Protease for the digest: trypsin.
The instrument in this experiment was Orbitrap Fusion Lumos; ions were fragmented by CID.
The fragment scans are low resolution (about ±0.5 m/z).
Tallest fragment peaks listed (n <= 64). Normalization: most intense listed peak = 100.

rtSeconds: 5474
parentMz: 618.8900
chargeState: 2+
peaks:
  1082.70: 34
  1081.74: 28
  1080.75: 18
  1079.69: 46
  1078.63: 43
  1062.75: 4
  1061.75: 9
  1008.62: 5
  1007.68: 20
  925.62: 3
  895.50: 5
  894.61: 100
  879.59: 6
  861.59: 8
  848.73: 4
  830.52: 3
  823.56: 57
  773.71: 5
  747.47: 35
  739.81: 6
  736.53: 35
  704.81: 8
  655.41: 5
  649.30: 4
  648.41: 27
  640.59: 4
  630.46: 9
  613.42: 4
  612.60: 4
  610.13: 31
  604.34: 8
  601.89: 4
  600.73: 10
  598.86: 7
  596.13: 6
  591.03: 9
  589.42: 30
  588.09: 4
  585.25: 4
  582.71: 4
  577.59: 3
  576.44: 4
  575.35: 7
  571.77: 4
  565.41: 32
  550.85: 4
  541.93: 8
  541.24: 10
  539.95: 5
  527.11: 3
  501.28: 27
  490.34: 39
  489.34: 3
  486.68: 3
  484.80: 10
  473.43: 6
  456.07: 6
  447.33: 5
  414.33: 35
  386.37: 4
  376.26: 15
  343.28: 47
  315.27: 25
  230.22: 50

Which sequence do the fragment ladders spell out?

Since the precursor at m/z 618.8900 has charge 2+, its neutral mass is 1235.765 Da.

y ladder, read from the C-terminal end, beginning with water plus a proton (19.018):
y1 376.26: +357.24 = K(+229.16)
y2 490.34: +114.08 = N
y3 589.42: +99.08 = V
y4 736.53: +147.11 = F
y5 823.56: +87.03 = S
y6 894.61: +71.05 = A
Spacing between the final y ion and MH+: 342.16 = L/I with the terminal +229.16

b ladder, starting at 1.007 for a proton, read from the N-terminus:
b1 343.28: +342.27 = L/I with the terminal +229.16
b2 414.33: +71.05 = A
b3 501.28: +86.95 = S
b4 648.41: +147.13 = F
b5 747.47: +99.06 = V
b6 861.59: +114.12 = N
Gap from the last b ion to MH+ - H2O: 357.17 = K(+229.16)

The peptide that matches is [TMT6plex]-IASFVNK[TMT6plex], with a calculated mass of 1235.764 Da. The ladders do not distinguish L from I.

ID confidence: secure, 99%
Peak annotations:
315.27 → a1
343.28 → b1
376.26 → y1
386.37 → a2
414.33 → b2
490.34 → y2
501.28 → b3
589.42 → y3
610.13 → prec-H2O(2+)
630.46 → b4-H2O
648.41 → b4
649.30 → b4 13C
736.53 → y4
747.47 → b5
823.56 → y5
861.59 → b6
894.61 → y6
895.50 → y6 13C